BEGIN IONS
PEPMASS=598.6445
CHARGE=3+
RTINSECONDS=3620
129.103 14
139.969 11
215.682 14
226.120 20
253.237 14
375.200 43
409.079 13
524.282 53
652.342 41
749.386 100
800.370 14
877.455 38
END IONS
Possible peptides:
  EFKVEANVGAPQVSYR, probability 90%
Molecular formula: C80H124N22O25 | Share of listed intensity explained: 79% | Bond coverage: 4 of 15 | Source protein: Elongation factor G (fusA, Q04MH7) | Organism: Streptococcus pneumoniae | Observed mass: 1792.912 Da | Stretches of unproven order: E1-V8, G9-A10, V13-R16
Fragment ions:
| m/z | ion |
|---|---|
| 226.120 | int PQ |
| 375.200 | y6^2+ |
| 524.282 | y4 |
| 652.342 | y5 |
| 749.386 | y6 |
| 877.455 | y8 |

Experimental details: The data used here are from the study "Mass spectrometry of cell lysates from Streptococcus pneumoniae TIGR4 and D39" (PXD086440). The study covers Streptococcus pneumoniae TIGR4 and Streptococcus pneumoniae D39. Filtered lysates separated on Superdex 75 SEC; fractions 4-5 concentrated (10 kDa cutoff), run on 12% SDS-PAGE, Coomassie-stained bands excised and trypsin-digested; LC-MS/MS on Q Exactive HF. Proteolysis: trypsin. Instrument for these spectra: Q Exactive HF.